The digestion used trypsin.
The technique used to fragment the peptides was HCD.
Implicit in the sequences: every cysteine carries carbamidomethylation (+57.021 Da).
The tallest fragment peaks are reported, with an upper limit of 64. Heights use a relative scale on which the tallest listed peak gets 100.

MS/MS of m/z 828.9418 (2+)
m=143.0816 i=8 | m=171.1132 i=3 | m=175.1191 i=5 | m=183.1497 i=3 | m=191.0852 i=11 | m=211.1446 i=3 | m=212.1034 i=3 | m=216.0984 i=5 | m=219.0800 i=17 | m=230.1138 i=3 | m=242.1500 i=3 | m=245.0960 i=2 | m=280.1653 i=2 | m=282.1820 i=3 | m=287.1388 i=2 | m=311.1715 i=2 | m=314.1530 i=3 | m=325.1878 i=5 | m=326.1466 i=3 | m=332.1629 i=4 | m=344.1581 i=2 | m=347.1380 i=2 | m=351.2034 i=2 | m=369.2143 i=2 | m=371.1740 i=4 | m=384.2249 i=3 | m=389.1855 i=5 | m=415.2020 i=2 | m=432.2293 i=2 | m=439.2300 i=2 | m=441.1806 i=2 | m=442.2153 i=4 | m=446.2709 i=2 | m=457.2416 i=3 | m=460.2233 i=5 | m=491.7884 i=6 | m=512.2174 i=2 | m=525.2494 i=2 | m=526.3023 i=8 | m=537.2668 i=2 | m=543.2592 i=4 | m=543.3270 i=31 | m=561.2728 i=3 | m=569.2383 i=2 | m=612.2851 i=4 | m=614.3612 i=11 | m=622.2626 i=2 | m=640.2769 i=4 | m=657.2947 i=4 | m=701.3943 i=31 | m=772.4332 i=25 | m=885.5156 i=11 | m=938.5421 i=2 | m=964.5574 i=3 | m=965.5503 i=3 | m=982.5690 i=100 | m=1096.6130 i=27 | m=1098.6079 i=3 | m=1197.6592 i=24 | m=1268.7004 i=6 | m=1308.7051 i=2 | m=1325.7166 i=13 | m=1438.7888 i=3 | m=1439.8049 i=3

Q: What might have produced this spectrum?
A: SMLGATNPLASAPGTIR (0.99)

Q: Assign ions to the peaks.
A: LG internal (171.11), y1 (175.12), PL-CO internal (183.15), a2 (191.09), PL internal (211.14), NP internal (212.10), TN internal (216.10), b2 (219.08), GAT internal (230.11), LGA internal (242.15), PLA internal (282.18), b3-H2O (314.15), NPL internal (325.19), b3 (332.16), GATN internal (344.16), PLAS internal (369.21), b4-H2O (371.17), b4 (389.19), a5 (432.23), b5-H2O (442.22), y4 (446.27), b5 (460.22), y10++ (491.79), y5-NH3 (526.30), b6-H2O (543.26), y5 (543.33), b6 (561.27), y6 (614.36), y7 (701.39), y8 (772.43), y9 (885.52), y10-H2O (964.56), y10-NH3 (965.55), y10 (982.57), y11 (1096.61), y12 (1197.66), y13 (1268.70), y14 (1325.72)

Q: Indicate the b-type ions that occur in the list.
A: b2, b3, b4, b5 and b6.